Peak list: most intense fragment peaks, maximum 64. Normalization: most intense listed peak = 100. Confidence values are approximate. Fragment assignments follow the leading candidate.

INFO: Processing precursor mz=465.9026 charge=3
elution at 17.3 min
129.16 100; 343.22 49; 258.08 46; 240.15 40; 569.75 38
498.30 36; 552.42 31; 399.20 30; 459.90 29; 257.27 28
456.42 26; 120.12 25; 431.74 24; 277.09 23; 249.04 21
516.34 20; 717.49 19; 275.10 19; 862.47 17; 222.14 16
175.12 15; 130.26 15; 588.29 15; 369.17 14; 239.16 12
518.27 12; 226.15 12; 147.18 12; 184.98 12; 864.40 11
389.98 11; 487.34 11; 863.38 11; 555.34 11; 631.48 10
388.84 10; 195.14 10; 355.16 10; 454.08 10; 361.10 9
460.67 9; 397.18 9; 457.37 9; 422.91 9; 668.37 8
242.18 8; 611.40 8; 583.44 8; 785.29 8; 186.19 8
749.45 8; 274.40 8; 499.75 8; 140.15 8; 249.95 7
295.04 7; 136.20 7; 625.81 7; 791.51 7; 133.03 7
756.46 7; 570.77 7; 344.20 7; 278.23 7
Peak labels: y1+ +K 147.18, y2+ +Q 275.10, y3+ +D 389.98, y4+ +K 518.27, y5+ +L 631.48, y6+ +C(cam) 791.51, y7+ +A 862.47, y7++ 431.74, y9++ +FE 569.75, b2+ +EK 258.08, b2-H2O+ 240.15, b9-H2O++ 552.42, y7-H2O++ or y10+++ 422.91, precursor-H2O+++ 459.90, imm. F 120.12, y7+ isotope 863.38
Top candidate: EKFEAC(cam)LKDQK (confidence 98%)
Mods: carbamidomethylation on C6; Theoretical neutral mass: 1394.6864 Da; Intensity explained: 32%; Bond coverage: 8 of 10; Measured neutral mass: 1394.686 Da

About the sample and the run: Species of origin: Methylorubrum extorquens PA1. Conditions of this sample: strain: PA1; material: bacterial cells. Proteins were cut into peptides with trypsin. MS/MS on Orbitrap Fusion, fragmentation by HCD. Fragment masses are of low resolution, good to about 0.5 m/z.